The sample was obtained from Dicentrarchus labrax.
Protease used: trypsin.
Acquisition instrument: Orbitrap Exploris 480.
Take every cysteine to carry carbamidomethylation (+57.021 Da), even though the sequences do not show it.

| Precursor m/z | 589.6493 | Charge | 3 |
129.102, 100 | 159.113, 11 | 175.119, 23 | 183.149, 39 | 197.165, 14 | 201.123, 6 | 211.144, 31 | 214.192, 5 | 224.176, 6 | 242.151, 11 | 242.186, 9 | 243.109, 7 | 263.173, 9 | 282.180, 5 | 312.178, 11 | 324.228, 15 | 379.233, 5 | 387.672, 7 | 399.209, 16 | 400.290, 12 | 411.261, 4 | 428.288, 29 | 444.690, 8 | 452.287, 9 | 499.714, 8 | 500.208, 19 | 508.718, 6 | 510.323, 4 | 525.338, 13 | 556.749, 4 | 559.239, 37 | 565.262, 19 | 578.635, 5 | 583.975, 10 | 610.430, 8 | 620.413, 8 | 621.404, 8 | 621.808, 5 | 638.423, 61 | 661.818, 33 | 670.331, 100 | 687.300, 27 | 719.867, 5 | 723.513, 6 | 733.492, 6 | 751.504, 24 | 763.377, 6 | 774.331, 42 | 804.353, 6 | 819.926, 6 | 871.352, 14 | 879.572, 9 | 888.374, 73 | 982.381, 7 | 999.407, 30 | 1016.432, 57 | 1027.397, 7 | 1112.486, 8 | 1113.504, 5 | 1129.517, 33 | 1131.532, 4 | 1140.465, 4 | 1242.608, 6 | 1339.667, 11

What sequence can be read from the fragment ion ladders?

For the precursor at m/z 589.6493 in charge state 3+, the neutral mass is 1765.926 Da.

y ladder from the C-terminus, baseline water + proton = 19.018:
y1 175.119: +156.101 = R
y2 312.178: +137.059 = H
y3 399.209: +87.031 = S
y4 559.239: +160.030 = C(+57.02)
y5 687.300: +128.061 = Q
y6 774.331: +87.031 = S
y7 888.374: +114.043 = N
y8 1016.432: +128.058 = Q
y9 1129.517: +113.085 = L/I
y10 1242.608: +113.091 = L/I
y11 1339.667: +97.059 = P
Remainder from the last y ion to MH+: 427.27 = a stretch that the mass alone does not identify

b series, reading in from the N-terminus, initial value a proton (1.007):
b2 242.186: +241.179 = a gap that may be K + L/I (this step gives no order)
b4 428.288: +186.102 = a gap that may be S + V (this step gives no order)
b5 525.338: +97.050 = P
b6 638.423: +113.085 = L/I
b7 751.504: +113.081 = L/I
b8 879.572: +128.068 = Q

Partial sequence: [241.179 Da][186.102 Da]PLLQNSQCSHR. Mass does not tell L from I, so L stands for either.

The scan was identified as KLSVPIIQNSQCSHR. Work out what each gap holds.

241.179 Da is KL, whose residues add up to 241.179.
186.102 Da is SV, whose residues add up to 186.100.
The peptide's calculated mass is 1765.926 Da.

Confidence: 0.99
Annotation: {"y1": 175.12, "y2": 312.18, "y3": 399.21, "y4": 559.24, "y5": 687.30, "y6": 774.33, "y6++": 387.67, "y7": 888.37, "y7++": 444.69, "y8": 1016.43, "y8++": 508.72, "y9": 1129.52, "y9++": 565.26, "y10": 1242.61, "y10++": 621.81, "y11": 1339.67, "y11++": 670.33, "y12++": 719.87, "y13++": 763.38, "y14++": 819.93, "b2": 242.19, "b4": 428.29, "b5": 525.34, "b5++": 263.17, "b6": 638.42, "b7": 751.50, "b8": 879.57, "y7-NH3": 871.35, "y8-NH3": 999.41, "y8-H2O++": 499.71, "y8-NH3++": 500.21, "y9-NH3": 1112.49, "y9-NH3++": 556.75, "y11-NH3++": 661.82, "b2-H2O": 224.18, "b4-NH3": 411.26, "b6-H2O": 620.41, "b6-NH3": 621.40, "b7-H2O": 733.49, "a2": 214.19, "a4": 400.29, "a6": 610.43, "a7": 723.51, "prec-NH3+++": 583.98, "int(PI-CO)": 183.15, "int(LS)": 201.12, "int(PI)": 211.14, "int(IQ)": 242.15, "int(QN)": 243.11, "int(PII)": 324.23, "int(PIIQ)": 452.29}